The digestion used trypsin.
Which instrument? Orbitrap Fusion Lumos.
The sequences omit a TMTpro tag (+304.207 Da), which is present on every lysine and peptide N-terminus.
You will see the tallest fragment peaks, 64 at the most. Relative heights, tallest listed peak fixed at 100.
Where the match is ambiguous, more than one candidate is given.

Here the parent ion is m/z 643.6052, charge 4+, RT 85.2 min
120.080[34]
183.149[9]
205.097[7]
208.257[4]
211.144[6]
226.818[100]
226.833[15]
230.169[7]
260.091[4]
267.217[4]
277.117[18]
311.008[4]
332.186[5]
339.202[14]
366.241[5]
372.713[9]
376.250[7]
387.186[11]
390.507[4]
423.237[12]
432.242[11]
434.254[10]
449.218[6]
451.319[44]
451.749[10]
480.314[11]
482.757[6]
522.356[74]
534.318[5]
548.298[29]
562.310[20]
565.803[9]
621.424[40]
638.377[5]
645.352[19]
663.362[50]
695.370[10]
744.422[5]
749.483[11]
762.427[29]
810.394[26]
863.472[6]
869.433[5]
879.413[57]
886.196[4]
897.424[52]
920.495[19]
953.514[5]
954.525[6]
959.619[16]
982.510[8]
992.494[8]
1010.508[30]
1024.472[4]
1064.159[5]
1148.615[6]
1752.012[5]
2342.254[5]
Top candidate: EGATVTGLDMGFEPLQVAK, 99%
PTMs: only the fixed ones | Elemental formula: C102[13C]14H189N23[15N]4O35S | Precursor error: +0.2 ppm | Explained intensity: 49% | Cleavages seen: 12 of 18 | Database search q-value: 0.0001 | Precursor neutral mass: 2570.392 Da | Residues whose order the peaks leave open: G2-A3, L8-D9, M10-E13, P14-L15
Peak assignments:
- 451.319: y1
- 522.356: y2
- 621.424: y3
- 749.483: y4
- 959.619: y6
- 480.314: y6++
- 434.254: b1
- 562.310: b3
- 663.362: b4
- 762.427: b5
- 863.472: b6
- 920.495: b7
- 1148.615: b9
- 645.352: b4-H2O
- 744.422: b5-H2O
- 534.318: a3
- 183.149: PL-CO internal
- 205.097: GF internal
- 211.144: PL internal
- 277.117: FE internal
- 339.202: PLQ internal
- 387.186: TGLD internal
- 120.080: Imm-F